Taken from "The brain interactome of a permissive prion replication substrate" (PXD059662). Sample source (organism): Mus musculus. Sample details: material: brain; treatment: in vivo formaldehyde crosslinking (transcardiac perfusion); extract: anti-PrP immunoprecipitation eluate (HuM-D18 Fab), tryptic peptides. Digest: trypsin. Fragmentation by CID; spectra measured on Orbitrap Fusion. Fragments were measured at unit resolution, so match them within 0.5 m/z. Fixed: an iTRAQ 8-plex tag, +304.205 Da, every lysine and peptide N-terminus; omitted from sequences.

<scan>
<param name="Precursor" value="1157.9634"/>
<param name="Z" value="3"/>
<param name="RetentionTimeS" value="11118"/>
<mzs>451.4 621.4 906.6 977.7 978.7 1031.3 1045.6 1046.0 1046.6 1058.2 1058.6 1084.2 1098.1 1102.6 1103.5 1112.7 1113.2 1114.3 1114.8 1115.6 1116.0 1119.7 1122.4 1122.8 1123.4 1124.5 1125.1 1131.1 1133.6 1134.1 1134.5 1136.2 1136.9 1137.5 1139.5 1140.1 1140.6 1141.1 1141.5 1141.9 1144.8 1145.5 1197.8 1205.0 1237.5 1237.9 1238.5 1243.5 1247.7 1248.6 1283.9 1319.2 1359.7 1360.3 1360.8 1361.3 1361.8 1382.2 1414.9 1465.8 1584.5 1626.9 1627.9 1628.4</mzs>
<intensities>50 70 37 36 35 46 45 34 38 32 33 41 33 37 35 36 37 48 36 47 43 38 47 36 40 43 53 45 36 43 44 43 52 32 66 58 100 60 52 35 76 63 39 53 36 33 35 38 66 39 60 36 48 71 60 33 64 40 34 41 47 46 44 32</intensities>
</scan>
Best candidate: SGDAPITVQQ(deam)LGTAYVSATTGAVATALGLK with an M+1 precursor
Posterior probability: 25%
Close rivals: SGDAPITVQ(deam)QLGTAYVSATTGAVATALGLK with an M+1 precursor (25%); SGDAPITVQ(deam)Q(deam)LGTAYVSATTGAVATALGLK (10%)
The 1 Da shift has two readings: isotope or deamidation.
Precursor neutral mass: 3470.868 Da (M+1 peak)
Assignments, taking the likeliest candidate: 451.4: y1, 621.4: y3, 906.6: y6, 977.7: y7, 1045.6: b8, 1134.5: b20(2+), 1247.7: b23(2+)